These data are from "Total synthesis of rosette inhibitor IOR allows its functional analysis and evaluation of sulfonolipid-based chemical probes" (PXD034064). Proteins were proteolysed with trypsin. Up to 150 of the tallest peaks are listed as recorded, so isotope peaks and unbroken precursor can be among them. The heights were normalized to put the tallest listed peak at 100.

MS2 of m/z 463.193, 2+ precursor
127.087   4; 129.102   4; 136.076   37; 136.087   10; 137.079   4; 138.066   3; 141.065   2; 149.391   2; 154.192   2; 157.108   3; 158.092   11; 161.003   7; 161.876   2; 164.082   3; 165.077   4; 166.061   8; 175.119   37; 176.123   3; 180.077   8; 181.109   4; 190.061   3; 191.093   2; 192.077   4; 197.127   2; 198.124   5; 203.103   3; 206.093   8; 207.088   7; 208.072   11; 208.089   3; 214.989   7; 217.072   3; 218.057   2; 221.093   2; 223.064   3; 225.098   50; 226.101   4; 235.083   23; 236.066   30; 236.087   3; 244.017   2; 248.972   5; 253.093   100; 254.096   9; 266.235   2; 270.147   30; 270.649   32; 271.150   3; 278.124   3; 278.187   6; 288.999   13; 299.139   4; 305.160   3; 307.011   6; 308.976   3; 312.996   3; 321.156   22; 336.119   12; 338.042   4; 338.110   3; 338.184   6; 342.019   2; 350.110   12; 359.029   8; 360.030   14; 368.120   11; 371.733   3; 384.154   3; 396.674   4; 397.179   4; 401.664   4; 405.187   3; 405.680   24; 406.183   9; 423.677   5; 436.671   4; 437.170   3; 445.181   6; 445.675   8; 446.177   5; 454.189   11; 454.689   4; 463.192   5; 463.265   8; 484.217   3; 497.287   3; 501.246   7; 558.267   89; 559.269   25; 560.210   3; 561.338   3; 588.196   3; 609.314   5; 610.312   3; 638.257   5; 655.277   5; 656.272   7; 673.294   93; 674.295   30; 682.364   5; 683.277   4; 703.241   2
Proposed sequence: DHDGYYR
Assignment confidence: almost certain, 99%
Other contenders: none in contention
Calculated mass: 924.3726 Da | Matched intensity: 63% | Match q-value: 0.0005 | Order not fixed by the main ion series: none
Marked peaks:
136.076 Imm-Y
137.079 Imm-Y isotope
157.108 y1-H2O
158.092 y1-NH3
175.119 y1
176.123 y1 isotope
221.093 GY internal
225.098 a2
226.101 a2 isotope
235.083 b2-H2O
236.087 b2-H2O isotope
253.093 b2
254.096 b2 isotope
321.156 y2-NH3
336.119 DGY internal
338.184 y2
350.110 b3-H2O
368.120 b3
384.154 GYY internal
396.674 y6-H2O++
397.179 y6-H2O++ isotope
405.680 y6++
406.183 y6++ isotope
454.189 parent-H2O++
454.689 parent-H2O++ isotope
463.192 parent++
484.217 y3-NH3
501.246 y3
558.267 y4
559.269 y4 isotope
655.277 y5-H2O
656.272 y5-NH3
673.294 y5
674.295 y5 isotope